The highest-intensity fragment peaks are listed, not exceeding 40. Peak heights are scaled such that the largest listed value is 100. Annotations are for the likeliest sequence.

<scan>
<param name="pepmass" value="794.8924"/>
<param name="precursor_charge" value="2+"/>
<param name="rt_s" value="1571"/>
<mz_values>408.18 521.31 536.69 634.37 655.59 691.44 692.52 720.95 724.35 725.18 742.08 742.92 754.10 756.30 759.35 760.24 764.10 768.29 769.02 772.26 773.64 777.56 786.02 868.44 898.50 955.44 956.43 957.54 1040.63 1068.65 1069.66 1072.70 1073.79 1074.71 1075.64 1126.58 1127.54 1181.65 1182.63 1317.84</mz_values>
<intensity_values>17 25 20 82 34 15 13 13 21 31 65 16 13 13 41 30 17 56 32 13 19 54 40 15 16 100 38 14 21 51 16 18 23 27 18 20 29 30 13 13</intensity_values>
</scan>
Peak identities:
898.50,y7
955.44,y8
1068.65,y9
1181.65,y10
408.18,b5
521.31,b6
634.37,b7
691.44,b8
1127.54,b11
786.02,precursor-H2O²⁺
956.43,y8+i
1069.66,y9+i
1182.63,y10+i
Best hit: GHAAALLGYC[+57.0215]IEDAK
Conf.: 90%
Chemical formula: C69H109N19O22S | Precursor error: -0.8 ppm | Intensity explained: 41% | Bonds covered: 5 of 14 | Stretches of unproven order: G1-A5, Y9-I11, E12-K15

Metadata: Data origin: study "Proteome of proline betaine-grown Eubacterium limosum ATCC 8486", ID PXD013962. The sample analysed here came from Eubacterium limosum. Sample conditions: strain: ATCC 8486; material: cells; medium: defined medium with 50 mM proline betaine; treatment: growth substrate proline betaine. Protein cleavage by trypsin. The spectra were recorded on Orbitrap Fusion. Fragment m/z values are accurate only to about 0.5.